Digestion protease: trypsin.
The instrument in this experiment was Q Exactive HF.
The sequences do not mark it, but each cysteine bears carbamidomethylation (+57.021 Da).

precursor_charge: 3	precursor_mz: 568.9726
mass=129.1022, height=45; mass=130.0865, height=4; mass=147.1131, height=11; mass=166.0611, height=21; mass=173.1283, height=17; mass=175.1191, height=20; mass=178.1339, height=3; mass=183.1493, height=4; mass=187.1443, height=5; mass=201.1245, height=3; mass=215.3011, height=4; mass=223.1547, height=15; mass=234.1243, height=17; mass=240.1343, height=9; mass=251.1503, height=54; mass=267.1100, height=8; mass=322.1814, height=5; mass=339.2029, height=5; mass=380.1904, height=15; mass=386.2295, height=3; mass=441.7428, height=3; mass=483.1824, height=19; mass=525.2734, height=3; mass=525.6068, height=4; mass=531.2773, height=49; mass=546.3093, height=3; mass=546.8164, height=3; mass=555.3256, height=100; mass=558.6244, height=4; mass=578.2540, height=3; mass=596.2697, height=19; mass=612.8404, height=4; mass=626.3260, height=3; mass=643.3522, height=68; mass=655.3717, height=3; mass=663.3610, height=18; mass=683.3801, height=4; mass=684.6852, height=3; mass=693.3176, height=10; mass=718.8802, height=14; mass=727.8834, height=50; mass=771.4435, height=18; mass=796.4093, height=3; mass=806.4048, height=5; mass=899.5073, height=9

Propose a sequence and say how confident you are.
LHETDPLQKPKQDR
Chance of being right: 99%
Could also be: n/a

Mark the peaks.
- 175.1191: y1
- 546.3093: y4
- 643.3522: y5
- 322.1814: y5++
- 771.4435: y6
- 386.2295: y6++
- 899.5073: y7
- 555.3256: y9++
- 612.8404: y10++
- 663.3610: y11++
- 727.8834: y12++
- 796.4093: y13++
- 531.2773: y13+++
- 251.1503: b2
- 380.1904: b3
- 596.2697: b5
- 693.3176: b6
- 806.4048: b7
- 626.3260: y5-NH3
- 441.7428: y7-NH3++
- 546.8164: y9-NH3++
- 718.8802: y12-H2O++
- 578.2540: b5-H2O
- 223.1547: a2
- 267.1100: internal HE
- 339.2029: internal PLQ
- 483.1824: internal HETD